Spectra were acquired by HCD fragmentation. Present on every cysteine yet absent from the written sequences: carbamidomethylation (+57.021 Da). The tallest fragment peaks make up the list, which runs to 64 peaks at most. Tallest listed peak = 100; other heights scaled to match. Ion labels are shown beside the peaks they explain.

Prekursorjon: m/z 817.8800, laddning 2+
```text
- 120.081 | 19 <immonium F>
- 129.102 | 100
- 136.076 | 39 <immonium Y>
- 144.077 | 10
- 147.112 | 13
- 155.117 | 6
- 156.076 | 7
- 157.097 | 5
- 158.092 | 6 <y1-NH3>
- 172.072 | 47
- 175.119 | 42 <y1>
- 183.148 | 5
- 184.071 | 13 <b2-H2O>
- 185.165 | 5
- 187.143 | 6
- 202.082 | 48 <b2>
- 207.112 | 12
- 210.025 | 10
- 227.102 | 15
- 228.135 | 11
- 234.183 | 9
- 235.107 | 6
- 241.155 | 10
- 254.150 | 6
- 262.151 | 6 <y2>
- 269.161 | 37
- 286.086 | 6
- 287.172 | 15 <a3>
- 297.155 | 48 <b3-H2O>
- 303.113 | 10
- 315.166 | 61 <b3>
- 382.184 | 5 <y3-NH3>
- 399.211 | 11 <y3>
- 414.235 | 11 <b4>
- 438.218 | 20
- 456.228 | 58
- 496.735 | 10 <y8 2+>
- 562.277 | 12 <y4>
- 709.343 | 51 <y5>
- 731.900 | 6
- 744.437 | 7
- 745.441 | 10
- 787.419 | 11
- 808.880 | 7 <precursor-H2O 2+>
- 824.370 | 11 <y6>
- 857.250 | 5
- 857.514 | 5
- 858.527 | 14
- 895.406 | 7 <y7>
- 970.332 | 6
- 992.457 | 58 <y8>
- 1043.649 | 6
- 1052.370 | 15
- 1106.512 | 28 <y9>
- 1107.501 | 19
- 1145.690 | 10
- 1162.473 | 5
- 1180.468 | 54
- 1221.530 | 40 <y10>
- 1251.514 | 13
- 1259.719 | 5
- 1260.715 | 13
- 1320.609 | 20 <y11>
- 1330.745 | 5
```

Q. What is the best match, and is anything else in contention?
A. [+43.0058]-GTIVDNPADFYHSR (confidence 99%)

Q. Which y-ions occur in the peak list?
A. y1, y2, y3, y4, y5, y6, y7, y8, y9, y10 and y11.

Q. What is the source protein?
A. Deoxynucleotidyltransferase terminal-interacting protein 2 (DNTTIP2, Q5QJE6), residues 691 to 704.